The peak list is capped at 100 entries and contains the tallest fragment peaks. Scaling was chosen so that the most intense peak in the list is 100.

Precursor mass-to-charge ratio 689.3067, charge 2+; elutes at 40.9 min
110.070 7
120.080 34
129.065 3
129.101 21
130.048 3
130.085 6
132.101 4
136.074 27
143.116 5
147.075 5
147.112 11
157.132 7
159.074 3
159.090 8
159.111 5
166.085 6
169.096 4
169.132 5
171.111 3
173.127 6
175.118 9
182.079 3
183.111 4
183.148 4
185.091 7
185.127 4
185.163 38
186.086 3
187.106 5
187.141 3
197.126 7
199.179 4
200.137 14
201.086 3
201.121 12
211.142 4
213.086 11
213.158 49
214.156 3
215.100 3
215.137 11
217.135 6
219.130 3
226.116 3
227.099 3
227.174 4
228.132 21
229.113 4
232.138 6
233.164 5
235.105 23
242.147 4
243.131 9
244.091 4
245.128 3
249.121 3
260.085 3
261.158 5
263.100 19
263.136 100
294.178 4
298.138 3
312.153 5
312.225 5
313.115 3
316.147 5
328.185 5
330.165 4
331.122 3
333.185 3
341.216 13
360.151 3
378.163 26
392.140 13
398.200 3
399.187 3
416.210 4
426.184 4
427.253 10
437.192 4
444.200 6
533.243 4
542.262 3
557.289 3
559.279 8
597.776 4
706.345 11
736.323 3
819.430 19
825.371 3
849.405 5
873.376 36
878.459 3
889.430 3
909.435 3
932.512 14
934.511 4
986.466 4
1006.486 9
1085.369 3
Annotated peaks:
- y1 +R, 175.12
- y2 +G, 232.14
- y4 +WD, 533.24
- y7 +PQD, 873.38
- y7^2, 437.19
- y8 +I, 986.47
- b2 +DF, 263.10
- b3 +E, 392.14
- a2, 235.11
- imm(F), 120.08
- imm(W), 159.09
Best hit: DFEIPQDWDGR (confidence 0.99)
Formula: C61H84N16O21; Precursor mass error: -0.6 ppm; Intensity explained: 18%

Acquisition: Enzymatic digestion was performed using trypsin. Instrument and fragmentation method: Orbitrap Exploris 480, HCD.